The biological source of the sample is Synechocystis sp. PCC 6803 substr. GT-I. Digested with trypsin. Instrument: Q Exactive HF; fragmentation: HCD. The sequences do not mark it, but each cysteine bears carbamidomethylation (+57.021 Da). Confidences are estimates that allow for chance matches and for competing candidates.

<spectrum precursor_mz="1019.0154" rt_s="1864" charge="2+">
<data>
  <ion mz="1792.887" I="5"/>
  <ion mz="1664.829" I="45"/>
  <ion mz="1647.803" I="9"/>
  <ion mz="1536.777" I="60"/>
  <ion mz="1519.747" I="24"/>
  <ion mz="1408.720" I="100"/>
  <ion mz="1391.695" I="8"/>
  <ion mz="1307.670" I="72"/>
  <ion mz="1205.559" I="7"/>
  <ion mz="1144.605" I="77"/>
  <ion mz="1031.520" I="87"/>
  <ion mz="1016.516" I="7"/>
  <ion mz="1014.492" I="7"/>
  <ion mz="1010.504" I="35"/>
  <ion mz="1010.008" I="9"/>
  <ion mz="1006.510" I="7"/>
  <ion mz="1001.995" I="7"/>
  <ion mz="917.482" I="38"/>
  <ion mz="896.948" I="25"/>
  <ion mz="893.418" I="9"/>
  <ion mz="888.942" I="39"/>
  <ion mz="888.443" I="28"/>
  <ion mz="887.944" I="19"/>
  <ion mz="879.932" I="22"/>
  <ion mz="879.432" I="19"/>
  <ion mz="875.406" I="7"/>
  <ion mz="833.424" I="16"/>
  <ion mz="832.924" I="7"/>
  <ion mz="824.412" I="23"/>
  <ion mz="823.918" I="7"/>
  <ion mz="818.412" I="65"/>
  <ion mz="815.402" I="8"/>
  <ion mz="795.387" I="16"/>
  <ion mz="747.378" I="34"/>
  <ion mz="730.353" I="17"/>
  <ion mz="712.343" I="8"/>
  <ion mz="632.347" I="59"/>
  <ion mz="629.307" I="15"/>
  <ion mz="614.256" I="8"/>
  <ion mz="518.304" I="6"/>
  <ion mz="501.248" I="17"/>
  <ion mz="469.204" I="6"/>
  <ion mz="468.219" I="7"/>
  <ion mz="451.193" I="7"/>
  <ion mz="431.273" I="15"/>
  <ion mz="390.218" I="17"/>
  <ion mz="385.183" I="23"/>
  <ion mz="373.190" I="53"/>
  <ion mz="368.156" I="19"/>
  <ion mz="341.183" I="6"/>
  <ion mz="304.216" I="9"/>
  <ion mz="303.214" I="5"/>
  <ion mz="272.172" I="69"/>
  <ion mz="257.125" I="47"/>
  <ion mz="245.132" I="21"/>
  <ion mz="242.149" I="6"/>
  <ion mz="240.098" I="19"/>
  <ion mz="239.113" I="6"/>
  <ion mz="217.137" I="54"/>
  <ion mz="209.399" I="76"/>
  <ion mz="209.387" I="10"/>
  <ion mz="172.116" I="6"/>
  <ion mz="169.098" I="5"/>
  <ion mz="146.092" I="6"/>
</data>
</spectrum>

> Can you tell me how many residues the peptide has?
A total of 18 residues.

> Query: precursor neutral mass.
Take the m/z, subtract 1.00728, multiply what remains by 2, and you get 2036.016 Da.

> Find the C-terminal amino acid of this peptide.
Lysine, K.

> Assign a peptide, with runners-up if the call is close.
MIQQQTYLNVADNSGARK
ID confidence: 99%

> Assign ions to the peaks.
303.21 y2
431.27 y4
518.30 y5
632.35 y6
747.38 y7
818.41 y8
917.48 y9
1031.52 y10
1144.61 y11
1307.67 y12
1408.72 y13
1536.78 y14
1664.83 y15
832.92 y15^2
1792.89 y16
896.95 y16^2
245.13 b2
373.19 b3
501.25 b4
629.31 b5
730.35 b6
893.42 b7
1006.51 b8
1014.49 y10-NH3
1391.70 y13-NH3
1647.80 y15-NH3
823.92 y15-H2O^2
824.41 y15-NH3^2
887.94 y16-H2O^2
888.44 y16-NH3^2
712.34 b6-H2O
875.41 b7-H2O
217.14 a2
1010.01 parent-H2O^2
1010.50 parent-NH3^2
242.15 IQ internal
257.13 QQ internal
385.18 QQQ internal
888.94 y16-NH3^2+i

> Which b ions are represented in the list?
b2, b3, b4, b5, b6, b7 and b8.